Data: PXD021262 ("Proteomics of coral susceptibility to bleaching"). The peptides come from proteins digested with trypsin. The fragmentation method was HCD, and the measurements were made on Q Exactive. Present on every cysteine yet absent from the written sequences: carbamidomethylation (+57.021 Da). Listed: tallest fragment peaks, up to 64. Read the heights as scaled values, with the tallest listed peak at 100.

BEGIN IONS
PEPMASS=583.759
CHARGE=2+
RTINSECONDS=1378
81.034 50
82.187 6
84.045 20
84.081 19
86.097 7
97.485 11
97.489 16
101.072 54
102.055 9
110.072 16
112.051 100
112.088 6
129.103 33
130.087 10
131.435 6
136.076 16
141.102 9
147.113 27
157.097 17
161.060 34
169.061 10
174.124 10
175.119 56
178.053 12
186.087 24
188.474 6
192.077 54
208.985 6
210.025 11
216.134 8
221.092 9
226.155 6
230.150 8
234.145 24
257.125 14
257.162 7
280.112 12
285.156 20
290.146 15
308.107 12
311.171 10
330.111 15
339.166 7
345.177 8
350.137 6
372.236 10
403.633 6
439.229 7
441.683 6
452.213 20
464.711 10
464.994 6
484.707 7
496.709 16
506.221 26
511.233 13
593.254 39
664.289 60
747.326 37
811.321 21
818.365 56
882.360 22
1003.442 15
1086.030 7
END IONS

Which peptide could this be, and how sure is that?
* VGQAM(ox)ASSEDR - 0.99

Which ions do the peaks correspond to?
84.045 imm. E-H2O; 101.072 imm. Q; 102.055 imm. E; 112.088 imm. R-NH3; 129.103 a2; 157.097 b2; 175.119 y1; 257.125 internal GQA; 257.162 a3; 285.156 b3; 290.146 y2; 339.166 b4-NH3; 439.229 b5-CH4SO; 441.683 y8²⁺; 496.709 y9-H2O²⁺; 506.221 y4; 593.254 y5; 664.289 y6; 747.326 y7-CH4SO; 811.321 y7; 818.365 y8-CH4SO; 882.360 y8; 1003.442 y10-CH4SO

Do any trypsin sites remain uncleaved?
The peptide contains none.